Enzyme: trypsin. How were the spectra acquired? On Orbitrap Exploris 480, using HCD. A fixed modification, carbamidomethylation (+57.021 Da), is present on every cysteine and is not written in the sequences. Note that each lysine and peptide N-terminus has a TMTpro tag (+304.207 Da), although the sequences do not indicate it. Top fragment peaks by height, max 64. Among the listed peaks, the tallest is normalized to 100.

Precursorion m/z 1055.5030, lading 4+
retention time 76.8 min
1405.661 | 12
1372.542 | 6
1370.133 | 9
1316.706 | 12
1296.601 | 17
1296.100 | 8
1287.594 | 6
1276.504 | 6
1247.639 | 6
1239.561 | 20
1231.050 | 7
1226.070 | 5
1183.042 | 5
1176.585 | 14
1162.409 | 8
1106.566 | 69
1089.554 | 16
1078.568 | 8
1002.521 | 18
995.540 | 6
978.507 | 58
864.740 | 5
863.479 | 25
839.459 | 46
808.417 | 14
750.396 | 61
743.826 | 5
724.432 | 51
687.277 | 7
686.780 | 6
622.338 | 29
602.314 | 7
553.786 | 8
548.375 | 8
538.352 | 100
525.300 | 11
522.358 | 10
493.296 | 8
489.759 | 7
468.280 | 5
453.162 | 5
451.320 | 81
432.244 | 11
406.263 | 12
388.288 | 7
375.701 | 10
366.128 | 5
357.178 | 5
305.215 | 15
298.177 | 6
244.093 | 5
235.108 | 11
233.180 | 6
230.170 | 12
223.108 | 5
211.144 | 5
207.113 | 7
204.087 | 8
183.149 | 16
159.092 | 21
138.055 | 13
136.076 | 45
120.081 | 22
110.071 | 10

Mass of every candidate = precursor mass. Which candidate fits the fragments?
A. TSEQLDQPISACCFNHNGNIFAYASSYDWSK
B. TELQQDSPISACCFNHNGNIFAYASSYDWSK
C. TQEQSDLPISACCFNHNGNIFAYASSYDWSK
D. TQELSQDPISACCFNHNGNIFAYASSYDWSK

A, that is, TSEQLDQPISACCFNHNGNIFAYASSYDWSK.

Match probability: 99%
Ions assigned: y(1) = 451.320, y(2) = 538.352, y(3) = 724.432, y(4) = 839.459, y(5) = 1002.521, y(6) = 1089.554, y(7) = 1176.585, b(1) = 406.263, b(2) = 493.296, b(3) = 622.338, b(4) = 750.396, b(5) = 863.479, b(6) = 978.507, b(7) = 1106.566, b(9) = 1316.706, b(19)(2+) = 1239.561, b(20)(2+) = 1296.100, b(19)-17(2+) = 1231.050, b(20)-17(2+) = 1287.594, a(7) = 1078.568, int. PI-28 = 183.149, int. AY-28 = 207.113, int. PI = 211.144, int. AY = 235.108, int. DQ = 244.093, int. PIS = 298.177, int. QLD = 357.178, int. SYD = 366.128, int. SSYD = 453.162, immonium H = 110.071, immonium F = 120.081, immonium Y = 136.076, immonium W = 159.092, cleaved tag = 305.215, b(20)(2+) M+1 = 1296.601